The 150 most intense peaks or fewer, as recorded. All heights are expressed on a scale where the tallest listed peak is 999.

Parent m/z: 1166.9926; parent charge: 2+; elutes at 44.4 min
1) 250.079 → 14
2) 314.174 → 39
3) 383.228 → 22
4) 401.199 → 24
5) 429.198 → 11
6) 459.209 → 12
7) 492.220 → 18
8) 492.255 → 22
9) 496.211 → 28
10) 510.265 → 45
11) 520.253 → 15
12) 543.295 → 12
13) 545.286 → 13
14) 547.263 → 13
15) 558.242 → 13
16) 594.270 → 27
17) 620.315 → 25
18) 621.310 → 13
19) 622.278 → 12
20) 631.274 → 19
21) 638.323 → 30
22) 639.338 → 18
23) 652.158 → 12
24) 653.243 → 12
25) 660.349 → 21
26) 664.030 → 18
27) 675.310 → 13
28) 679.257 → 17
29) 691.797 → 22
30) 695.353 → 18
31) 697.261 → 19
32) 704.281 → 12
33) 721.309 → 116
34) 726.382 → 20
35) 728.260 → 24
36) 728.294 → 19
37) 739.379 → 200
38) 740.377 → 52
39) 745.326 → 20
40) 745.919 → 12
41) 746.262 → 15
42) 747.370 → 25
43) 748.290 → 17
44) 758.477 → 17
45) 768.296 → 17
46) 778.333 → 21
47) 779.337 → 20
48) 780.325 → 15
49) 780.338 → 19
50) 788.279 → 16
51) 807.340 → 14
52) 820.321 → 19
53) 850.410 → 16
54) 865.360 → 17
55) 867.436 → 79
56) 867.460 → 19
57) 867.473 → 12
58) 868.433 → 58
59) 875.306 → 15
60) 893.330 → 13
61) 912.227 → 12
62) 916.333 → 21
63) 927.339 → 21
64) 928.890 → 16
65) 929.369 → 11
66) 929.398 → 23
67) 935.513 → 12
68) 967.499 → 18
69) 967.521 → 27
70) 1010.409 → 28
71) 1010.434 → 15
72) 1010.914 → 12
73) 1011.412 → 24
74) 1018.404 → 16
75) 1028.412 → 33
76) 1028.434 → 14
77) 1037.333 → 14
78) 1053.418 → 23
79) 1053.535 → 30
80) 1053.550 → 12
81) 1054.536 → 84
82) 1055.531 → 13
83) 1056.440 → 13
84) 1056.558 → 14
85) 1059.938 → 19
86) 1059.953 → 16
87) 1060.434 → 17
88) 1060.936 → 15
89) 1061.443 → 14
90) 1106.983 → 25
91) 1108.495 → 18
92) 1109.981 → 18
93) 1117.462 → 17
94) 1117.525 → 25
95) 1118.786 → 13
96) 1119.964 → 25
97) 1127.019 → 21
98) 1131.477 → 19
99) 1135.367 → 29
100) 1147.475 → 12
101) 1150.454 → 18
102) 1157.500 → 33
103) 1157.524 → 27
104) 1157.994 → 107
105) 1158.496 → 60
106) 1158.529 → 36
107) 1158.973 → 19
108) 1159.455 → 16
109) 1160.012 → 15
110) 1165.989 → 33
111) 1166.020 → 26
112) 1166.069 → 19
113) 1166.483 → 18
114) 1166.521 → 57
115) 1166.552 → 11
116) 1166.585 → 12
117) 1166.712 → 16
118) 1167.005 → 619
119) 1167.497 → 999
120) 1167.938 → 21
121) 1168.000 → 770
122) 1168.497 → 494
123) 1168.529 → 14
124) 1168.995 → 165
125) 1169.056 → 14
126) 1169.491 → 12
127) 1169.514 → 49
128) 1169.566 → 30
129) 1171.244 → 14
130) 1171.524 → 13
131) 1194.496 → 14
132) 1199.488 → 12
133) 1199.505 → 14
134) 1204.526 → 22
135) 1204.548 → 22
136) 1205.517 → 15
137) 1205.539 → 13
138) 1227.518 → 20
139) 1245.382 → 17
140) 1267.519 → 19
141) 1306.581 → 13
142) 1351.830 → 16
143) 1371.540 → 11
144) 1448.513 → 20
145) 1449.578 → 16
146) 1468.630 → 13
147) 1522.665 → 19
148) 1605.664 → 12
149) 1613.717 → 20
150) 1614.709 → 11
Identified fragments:
y4 510.265
y5 +Q 638.323
y6 +T 739.379
y7 +Q 867.436
y9 +SV 1053.535
y10 +C[Trioxidation] 1204.526
y12 +YT 1468.630
y16++ 928.890
y17++ +Y 1010.409
y18++ +V 1059.953
y19++ +D 1117.462
b3 +VDV 314.174
b6 +YDE 721.309
b7 +G 778.333
b8 +S 865.360
b9 +Y 1028.412
y4-H2O 492.255
y5-H2O 620.315
y5-NH3 621.310
y7-NH3 850.410
prec-H2O++ 1157.994
prec++ 1167.005
internal QHEP 492.220
y6 iso1 740.377
b7 iso1 779.337
b7 iso2 780.338
y7 iso1 868.433
y16++ iso1 929.398
y17++ iso1 1010.914
y17++ iso2 1011.412
prec-H2O++ iso1 1158.496
prec++ iso1 1167.497
prec++ iso2 1168.000
prec++ iso3 1168.497
y10 iso1 1205.539
Candidate: VDVYDEGSYTC[Trioxidation]SVQTQHEPK
How sure: 0.90
Calculated monoisotopic mass: 2331.9801 Da
Explained intensity: 64%
Source protein: Limbic system-associated membrane protein (LSAMP, Q13449)
Taxon: Homo sapiens

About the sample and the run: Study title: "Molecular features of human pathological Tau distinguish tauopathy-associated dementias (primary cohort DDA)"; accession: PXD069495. Derived from Homo sapiens. Experimental condition: material: cerebral cortex; clinical group: chronic traumatic encephalopathy; extract: sarkosyl-insoluble fraction. The digestion used trypsin. Spectra from timsTOF Pro.